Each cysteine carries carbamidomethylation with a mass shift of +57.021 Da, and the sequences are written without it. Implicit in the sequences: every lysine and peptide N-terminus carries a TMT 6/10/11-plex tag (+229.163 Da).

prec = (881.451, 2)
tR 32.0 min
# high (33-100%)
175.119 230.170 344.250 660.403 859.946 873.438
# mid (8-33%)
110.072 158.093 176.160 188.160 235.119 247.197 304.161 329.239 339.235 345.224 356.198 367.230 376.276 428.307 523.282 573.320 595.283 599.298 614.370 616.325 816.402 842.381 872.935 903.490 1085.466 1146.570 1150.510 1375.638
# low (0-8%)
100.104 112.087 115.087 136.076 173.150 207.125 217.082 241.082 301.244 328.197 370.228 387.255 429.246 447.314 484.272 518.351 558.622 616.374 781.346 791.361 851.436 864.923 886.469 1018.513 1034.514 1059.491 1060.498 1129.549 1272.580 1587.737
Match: R[Deamidated]NDQDQDTITGLR, probability 85%; RN[Deamidated]DQDQDTITGLR, probability 5%
Localization is not certain.
Formula: C68[13C]4H121N22[15N]O28; Matched intensity: 51%; Cleavages seen: 7 of 12; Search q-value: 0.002; Neutral mass: 1760.887 Da
Fragment assignments, taking the likeliest candidate:
  112.087 R-NH3 immonium
  158.093 y1-NH3
  175.119 y1
  230.170 tag ion
  328.197 y3-NH3
  345.224 y3
  387.255 b1
  429.246 y4-NH3
  484.272 b2-NH3
  599.298 b3-NH3
  616.325 b3
  660.403 y6
  842.381 b5-NH3
  872.935 precursor-NH3++
  873.438 precursor-NH3++ isotope
  886.469 y8-NH3
  903.490 y8
  1018.513 y9
  1085.466 b7-NH3
  1129.549 y10-NH3
  1146.570 y10
  1375.638 y12

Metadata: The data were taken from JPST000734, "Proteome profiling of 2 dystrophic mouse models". Organism: Mus musculus. The sample: strain: C57BL/6 background; material: tibialis anterior muscle; health: mixed: healthy and Duchenne muscular dystrophy models; multiplexed genotypes: wild type, mdx, mdx52 (3 mice each); fraction: IEF fraction 08. Proteolysis: trypsin. Fragmentation by HCD; spectra measured on Q Exactive.